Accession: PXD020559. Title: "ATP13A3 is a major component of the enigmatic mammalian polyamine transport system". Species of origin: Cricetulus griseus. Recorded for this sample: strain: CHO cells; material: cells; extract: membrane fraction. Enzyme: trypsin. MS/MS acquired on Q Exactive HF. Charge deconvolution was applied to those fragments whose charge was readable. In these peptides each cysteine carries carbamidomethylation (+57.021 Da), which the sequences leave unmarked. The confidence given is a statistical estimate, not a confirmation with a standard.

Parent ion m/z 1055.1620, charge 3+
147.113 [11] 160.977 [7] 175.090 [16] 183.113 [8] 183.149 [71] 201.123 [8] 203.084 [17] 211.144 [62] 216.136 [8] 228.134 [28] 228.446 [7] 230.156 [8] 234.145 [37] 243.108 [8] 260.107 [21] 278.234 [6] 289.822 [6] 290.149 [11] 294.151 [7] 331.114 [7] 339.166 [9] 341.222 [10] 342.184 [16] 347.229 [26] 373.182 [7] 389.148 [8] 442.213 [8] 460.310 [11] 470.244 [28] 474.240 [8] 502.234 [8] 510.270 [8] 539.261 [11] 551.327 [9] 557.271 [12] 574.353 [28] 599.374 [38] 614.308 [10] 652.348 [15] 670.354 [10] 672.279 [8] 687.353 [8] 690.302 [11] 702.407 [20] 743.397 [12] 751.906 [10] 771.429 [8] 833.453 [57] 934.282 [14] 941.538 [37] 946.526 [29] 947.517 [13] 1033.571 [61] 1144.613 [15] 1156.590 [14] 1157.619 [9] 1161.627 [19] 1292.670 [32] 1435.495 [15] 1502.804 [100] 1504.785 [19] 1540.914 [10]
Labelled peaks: y13 = 1502.80; LP-28 internal = 183.15; LP internal = 211.14; y9 = 1033.57; y7 = 833.45; y2 = 234.15; y11 = 1292.67; y8 = 946.53; PIMQ internal = 470.24; y5 = 574.35; NI internal = 228.13; y3 = 347.23; MQ internal = 260.11; y6 = 702.41; y10 = 1161.63; b2 = 203.08; PIM internal = 342.18; a2 = 175.09; b15 = 1435.50; y10-17 = 1144.61; y13-17^2 = 743.40; PIMQS internal = 557.27; b7 = 690.30; y4 = 460.31; y1 = 147.11; PIMQSI internal = 670.35; y13^2 = 751.91; b7-18 = 672.28; a5 = 474.24; b5 = 502.23; SI internal = 201.12; b4 = 389.15; SI-18 internal = 183.11; y2-18 = 216.14; QN internal = 243.11
Call: AMEGLGMDDGDGDGNILPIMQSIMQNLLSK
Posterior probability: 0.99
Other contenders: none
Chemical formula: C131H219N35O47S4; Cleavages seen: 17 of 29; Protein: Peroxisomal biogenesis factor 19 (PEX19, Q60415); Taxon: Cricetulus griseus